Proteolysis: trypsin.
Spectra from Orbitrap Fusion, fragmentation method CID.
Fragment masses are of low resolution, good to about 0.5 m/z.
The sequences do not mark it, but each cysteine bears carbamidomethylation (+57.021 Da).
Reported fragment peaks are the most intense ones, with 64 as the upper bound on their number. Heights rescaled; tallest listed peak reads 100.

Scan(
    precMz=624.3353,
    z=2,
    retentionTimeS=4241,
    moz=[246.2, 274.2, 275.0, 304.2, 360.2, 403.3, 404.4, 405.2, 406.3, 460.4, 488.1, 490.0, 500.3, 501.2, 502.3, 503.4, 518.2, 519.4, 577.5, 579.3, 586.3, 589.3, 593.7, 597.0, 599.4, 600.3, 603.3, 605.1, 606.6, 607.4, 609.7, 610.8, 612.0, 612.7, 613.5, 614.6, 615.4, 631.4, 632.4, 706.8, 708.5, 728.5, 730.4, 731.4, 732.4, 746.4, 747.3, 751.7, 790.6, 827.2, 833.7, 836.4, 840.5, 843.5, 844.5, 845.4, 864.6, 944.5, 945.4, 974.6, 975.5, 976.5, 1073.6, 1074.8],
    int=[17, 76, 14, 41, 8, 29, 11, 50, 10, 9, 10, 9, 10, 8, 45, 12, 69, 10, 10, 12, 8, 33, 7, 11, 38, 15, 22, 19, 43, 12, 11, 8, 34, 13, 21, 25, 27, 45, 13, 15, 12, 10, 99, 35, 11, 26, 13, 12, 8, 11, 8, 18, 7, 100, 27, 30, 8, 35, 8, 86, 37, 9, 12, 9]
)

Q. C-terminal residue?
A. Arginine (R)

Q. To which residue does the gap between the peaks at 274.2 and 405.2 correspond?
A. The gap equals 131.0 and corresponds to methionine (M), which has a residue mass of 131.0.

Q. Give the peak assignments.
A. 304.2 y_2 | 403.3 y_3 | 502.3 y_4 | 631.4 y_5 | 730.4 y_6 | 843.5 y_7 | 974.6 y_8 | 274.2 b_2 | 405.2 b_3 | 518.2 b_4 | 746.4 b_6 | 845.4 b_7 | 944.5 b_8 | 1073.6 b_9 | 500.3 b_4-H2O | 246.2 a_2 | 615.4 parent-H2O^2 | 404.4 y_3+i | 406.3 b_3+i | 503.4 y_4+i | 519.4 b_4+i | 632.4 y_5+i | 731.4 y_6+i | 747.3 b_6+i | 844.5 y_7+i | 945.4 b_8+i | 975.5 y_8+i

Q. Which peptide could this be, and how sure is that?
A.
- SWMLVEVVER, 0.99

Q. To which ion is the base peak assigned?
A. The annotation at m/z 843.5 is y_7, which stands for the last 7 residues (LVEVVER), charge 1+.